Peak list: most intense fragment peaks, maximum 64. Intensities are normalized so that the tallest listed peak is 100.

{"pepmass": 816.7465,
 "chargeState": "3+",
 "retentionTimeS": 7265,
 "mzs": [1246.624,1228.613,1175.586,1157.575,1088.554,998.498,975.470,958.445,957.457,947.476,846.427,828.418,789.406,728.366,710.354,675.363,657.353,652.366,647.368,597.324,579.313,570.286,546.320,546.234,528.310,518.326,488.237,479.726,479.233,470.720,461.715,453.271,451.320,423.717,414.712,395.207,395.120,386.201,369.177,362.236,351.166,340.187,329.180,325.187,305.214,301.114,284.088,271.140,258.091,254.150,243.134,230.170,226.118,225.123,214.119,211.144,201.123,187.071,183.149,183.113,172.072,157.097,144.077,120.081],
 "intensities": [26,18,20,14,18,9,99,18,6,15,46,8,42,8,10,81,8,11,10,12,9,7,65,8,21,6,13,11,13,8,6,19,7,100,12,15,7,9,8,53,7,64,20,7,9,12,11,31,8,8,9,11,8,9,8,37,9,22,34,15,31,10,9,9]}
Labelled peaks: 975.47 is b7; 675.36 is b4; 546.32 is b3; 340.19 is int(PLE); 362.24 is b1; 846.43 is b6; 789.41 is b5; 211.14 is int(PL); 183.15 is int(PL-CO); 271.14 is int(VNG); 172.07 is int(NG); 1246.62 is b10; 187.07 is int(GE); 528.31 is b3-H2O; 1175.59 is b9; 453.27 is int(PLEL); 1088.55 is b8; 1228.61 is b10-H2O; 958.45 is b7-NH3; 947.48 is a7; 183.11 is int(LS-H2O); 1157.58 is b9-H2O; 301.11 is int(ENG); 597.32 is int(PLELGS); 157.10 is int(GV); 647.37 is a4; 305.21 is intact tag; 243.13 is int(EL); 225.12 is int(EL-H2O); 144.08 is int(NG-CO); 201.12 is int(LS); 828.42 is b6-H2O; 657.35 is b4-H2O; 214.12 is int(VN); 518.33 is a3; 957.46 is b7-H2O
Plausible peptides:
1. (+304.21)-GPSENGELSAPLELGSMVNGVS - highly likely
Modified residues: a TMTpro tag on the N-terminus
Chemical formula: C97[13C]7H171N25[15N]2O38S
Calculated monoisotopic mass: 2447.2175 Da
Bond coverage: 9 of 21
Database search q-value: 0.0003
Source protein: RNA-binding protein FXR2 (FXR2, P51116)
Protein positions: 652-673
Protein's organism: Homo sapiens
Measured neutral mass: 2447.218 Da
Residues the ladder does not order: P2-S3, P11-S22

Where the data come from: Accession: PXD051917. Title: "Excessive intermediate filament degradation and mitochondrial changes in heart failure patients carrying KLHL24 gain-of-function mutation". The sample was taken from Homo sapiens. Digestion protease: trypsin. The mass spectrometer used was Orbitrap Exploris 480, with HCD as the fragmentation method.